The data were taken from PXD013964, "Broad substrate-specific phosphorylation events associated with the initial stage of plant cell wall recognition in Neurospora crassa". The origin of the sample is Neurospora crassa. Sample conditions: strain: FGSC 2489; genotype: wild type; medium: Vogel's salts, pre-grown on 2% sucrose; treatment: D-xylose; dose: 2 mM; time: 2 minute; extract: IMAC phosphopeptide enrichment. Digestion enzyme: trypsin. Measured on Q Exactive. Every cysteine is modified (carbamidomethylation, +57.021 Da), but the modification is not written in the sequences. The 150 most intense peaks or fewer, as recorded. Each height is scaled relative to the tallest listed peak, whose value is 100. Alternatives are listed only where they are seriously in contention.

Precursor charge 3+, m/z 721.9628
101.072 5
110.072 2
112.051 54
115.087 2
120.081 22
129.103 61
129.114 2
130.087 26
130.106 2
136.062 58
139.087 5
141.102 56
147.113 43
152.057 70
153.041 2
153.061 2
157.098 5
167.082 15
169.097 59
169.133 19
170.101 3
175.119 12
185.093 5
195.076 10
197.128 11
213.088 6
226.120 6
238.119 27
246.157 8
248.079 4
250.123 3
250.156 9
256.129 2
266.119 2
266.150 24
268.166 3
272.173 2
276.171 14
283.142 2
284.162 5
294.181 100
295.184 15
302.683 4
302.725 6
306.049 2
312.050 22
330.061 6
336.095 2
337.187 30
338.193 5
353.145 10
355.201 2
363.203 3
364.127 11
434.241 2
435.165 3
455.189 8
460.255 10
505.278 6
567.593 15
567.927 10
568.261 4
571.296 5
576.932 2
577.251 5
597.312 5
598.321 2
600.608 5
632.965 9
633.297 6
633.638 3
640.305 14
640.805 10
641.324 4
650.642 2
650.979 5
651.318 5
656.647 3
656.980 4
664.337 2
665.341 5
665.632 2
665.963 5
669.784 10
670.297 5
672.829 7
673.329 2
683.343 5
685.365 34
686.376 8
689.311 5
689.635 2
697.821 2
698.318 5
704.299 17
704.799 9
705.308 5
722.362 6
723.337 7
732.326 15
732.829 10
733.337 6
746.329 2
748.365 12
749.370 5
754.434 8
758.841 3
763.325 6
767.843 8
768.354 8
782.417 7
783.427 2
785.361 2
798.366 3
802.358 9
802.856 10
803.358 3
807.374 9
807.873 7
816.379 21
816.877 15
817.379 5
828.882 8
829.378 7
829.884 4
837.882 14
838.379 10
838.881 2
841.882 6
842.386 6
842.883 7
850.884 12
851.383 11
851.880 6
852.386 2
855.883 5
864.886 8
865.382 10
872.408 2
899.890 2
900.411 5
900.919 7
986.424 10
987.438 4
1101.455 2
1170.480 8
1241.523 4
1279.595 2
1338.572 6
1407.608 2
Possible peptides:
- APVS[+79.9663]PAS[+79.9663]DGGSSSRPGAGGDFK (90%)
Error: -0.2 ppm
Share of listed intensity explained: 41%
From protein: Calcineurin binding protein (NCU01504, Q1K5K7)
Position in protein: 212-233
Organism: Neurospora crassa
Neutral mass: 2162.867 Da
Matched peaks:
m/z 120.081: F immonium
m/z 129.103: y1-H2O
m/z 129.114: R immonium
m/z 130.087: y1-NH3
m/z 130.106: y1-H2O isotope
m/z 141.102: a2
m/z 147.113: y1
m/z 169.097: b2
m/z 170.101: b2 isotope
m/z 226.120: PGA internal
m/z 250.156: b3-H2O
m/z 268.166: b3
m/z 276.171: y2-H2O
m/z 283.142: PGAG internal
m/z 294.181: y2
m/z 295.184: y2 isotope
m/z 336.095: S[+79.9663]PA internal
m/z 337.187: b4-H3PO4
m/z 338.193: b4-H3PO4 isotope
m/z 364.127: PVS[+79.9663] internal
m/z 434.241: b5-H3PO4
m/z 435.165: b4
m/z 455.189: PGAGGD internal
m/z 505.278: b6-H3PO4
m/z 640.305: y14++
m/z 640.805: y14++ isotope
m/z 689.311: precursor-H3PO4+++
m/z 697.821: y15++
m/z 732.326: y16-H3PO4++
m/z 732.829: y16-H3PO4++ isotope
m/z 733.337: y16-H3PO4++ 2nd isotope
m/z 748.365: y8
m/z 749.370: y8 isotope
m/z 767.843: y17-H3PO4++
m/z 816.379: y18-H3PO4++
m/z 816.877: y18-H3PO4++ isotope
m/z 817.379: y18-H3PO4++ 2nd isotope
m/z 1279.595: y14